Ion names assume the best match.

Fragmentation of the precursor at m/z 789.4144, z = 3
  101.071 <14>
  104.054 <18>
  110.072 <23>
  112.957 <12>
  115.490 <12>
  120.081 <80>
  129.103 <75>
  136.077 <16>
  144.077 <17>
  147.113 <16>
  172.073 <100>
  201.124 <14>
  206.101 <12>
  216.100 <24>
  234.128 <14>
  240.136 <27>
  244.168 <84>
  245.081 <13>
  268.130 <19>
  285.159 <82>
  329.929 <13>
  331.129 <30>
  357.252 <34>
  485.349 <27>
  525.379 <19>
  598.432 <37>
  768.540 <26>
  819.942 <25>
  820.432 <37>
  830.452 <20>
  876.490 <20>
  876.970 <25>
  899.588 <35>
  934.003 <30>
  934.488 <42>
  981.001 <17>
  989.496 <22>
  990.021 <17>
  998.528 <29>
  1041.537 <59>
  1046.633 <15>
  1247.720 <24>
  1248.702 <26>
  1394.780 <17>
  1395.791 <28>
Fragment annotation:
147.113,y1 +K
244.168,y2 +P
357.252,y3 +L
485.349,y4 +K
598.432,y5 +L
768.540,y7 +AV
899.588,y8 +M
1046.633,y9 +F
1247.720,y11 +SN
1394.780,y12 +F
819.942,y14^2 +DE
876.490,y15^2 +I
934.003,y16^2 +D
1041.537,y18^2 +SQ
172.073,b2 +NG
285.159,b3 +L
129.103,y1-H2O
989.496,y17-NH3^2
268.130,b3-NH3
144.077,a2
201.124,internal LS
216.100,internal SQ
245.081,internal DE
331.129,internal SQD
101.071,imm Q
104.054,imm M
120.081,imm F
1395.791,y12 M+1
Best hit: NGLSQDIDEFSNFMAVLKLPK (near certain)
Mods: none | Elemental formula: C106H168N26O33S | Calculated mass: 2365.1988 Da | From protein: Formiminotransferase-cyclodeaminase protein (DEACI_2511, A0A8S0WZR2) | Residues: 78-98 | Organism: Acididesulfobacillus acetoxydans

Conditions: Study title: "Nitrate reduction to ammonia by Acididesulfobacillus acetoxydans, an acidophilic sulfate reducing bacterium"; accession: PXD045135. The sample analysed here came from Acididesulfobacillus acetoxydans. Sample conditions: strain: DSM 29876; material: cells; medium: anoxic basal medium with glycerol and yeast extract; time: mid-exponential phase; treatment: nitrate as electron acceptor (20 mM nitrate). Protease for the digest: trypsin. Fragmentation: HCD; instrument: Orbitrap Exploris 480.